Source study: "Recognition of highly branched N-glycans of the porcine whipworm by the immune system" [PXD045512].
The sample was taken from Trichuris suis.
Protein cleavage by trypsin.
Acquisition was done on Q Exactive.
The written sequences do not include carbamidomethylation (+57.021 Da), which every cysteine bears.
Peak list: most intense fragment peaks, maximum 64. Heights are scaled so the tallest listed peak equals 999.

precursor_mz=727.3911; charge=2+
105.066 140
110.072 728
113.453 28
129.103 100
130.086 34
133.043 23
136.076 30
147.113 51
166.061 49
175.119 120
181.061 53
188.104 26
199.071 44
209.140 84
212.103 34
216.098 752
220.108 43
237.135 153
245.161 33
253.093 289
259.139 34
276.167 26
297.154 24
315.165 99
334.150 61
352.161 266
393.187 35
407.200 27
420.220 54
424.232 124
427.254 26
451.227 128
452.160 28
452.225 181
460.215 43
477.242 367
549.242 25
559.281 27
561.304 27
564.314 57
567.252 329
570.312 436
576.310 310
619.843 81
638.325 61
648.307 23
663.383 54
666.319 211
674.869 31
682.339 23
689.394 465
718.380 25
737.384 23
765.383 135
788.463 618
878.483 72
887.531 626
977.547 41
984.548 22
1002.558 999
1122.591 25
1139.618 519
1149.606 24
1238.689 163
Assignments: 175.119 [y1 +R]; 276.167 [y2 +T]; 420.220 [y4 +GS]; 477.242 [y5 +G]; 576.310 [y6 +V]; 689.394 [y7 +L]; 788.463 [y8 +V]; 887.531 [y9 +V]; 1002.558 [y10 +D]; 1139.618 [y11 +H]; 570.312 [y11^2]; 1238.689 [y12 +V]; 619.843 [y12^2]; 216.098 [b2 +SQ]; 315.165 [b3 +V]; 452.225 [b4 +H]; 567.252 [b5 +D]; 666.319 [b6 +V]; 765.383 [b7 +V]; 977.547 [b9 +LV]; 259.139 [y2-NH3]; 460.215 [y5-NH3]; 559.281 [y6-NH3]; 984.548 [y10-H2O]; 1122.591 [y11-NH3]; 561.304 [y11-H2O^2]; 674.869 [y13-H2O^2]; 199.071 [b2-NH3]; 297.154 [b3-H2O]; 549.242 [b5-H2O]; 648.307 [b6-H2O]; 188.104 [a2]; 424.232 [a4]; 638.325 [a6]; 718.380 [p-H2O^2]; 209.140 [VH-CO internal]; 237.135 [VH internal]; 253.093 [HD internal]; 352.161 [VHD internal]; 427.254 [DVVL internal]; 451.227 [VHDV internal]; 110.072 [Imm-H]
What it could be:
* SQVHDVVLVGGSTR (0.99)
Modified residues: none
Monoisotopic mass: 1452.7685 Da
Error: -0.6 ppm
Bond coverage: 11 of 13
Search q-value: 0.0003
Protein match: Chaperone protein DnaK (M513_02876, A0A085MFV2)
Position in protein: 328-341
Order taken from the database: S1-Q2, G11-S12